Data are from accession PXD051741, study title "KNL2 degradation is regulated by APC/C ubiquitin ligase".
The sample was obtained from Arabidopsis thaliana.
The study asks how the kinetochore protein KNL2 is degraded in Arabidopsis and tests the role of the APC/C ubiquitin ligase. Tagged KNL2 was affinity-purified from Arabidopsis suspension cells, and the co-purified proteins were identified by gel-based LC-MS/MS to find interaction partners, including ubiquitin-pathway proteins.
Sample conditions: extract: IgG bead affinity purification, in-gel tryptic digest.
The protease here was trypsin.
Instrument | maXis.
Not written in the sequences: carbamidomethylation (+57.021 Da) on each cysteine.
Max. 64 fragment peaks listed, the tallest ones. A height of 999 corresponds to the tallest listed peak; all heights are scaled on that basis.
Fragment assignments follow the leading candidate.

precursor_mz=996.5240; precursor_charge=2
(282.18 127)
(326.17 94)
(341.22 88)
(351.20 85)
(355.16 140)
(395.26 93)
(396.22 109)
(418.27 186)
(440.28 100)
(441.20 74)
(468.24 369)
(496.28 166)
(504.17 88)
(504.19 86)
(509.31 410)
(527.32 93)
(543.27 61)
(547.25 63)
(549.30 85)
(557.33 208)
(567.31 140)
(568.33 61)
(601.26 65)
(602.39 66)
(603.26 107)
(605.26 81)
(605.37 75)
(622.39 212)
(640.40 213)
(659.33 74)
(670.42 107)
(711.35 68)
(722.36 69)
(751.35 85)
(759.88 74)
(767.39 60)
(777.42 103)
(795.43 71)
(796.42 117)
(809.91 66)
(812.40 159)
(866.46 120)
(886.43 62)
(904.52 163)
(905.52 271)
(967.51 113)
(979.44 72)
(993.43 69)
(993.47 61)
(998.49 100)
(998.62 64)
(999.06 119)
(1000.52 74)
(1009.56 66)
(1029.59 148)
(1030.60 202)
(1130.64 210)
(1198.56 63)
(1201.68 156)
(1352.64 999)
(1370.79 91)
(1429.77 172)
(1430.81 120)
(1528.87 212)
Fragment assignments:
1352.64  y11
440.28  b4
527.32  b5
640.40  b6
509.31  b5-H2O
622.39  b6-H2O
341.22  internal LNL
Best match: VLNLSIPCTNMLSNLFR
Confidence in the match: 0.60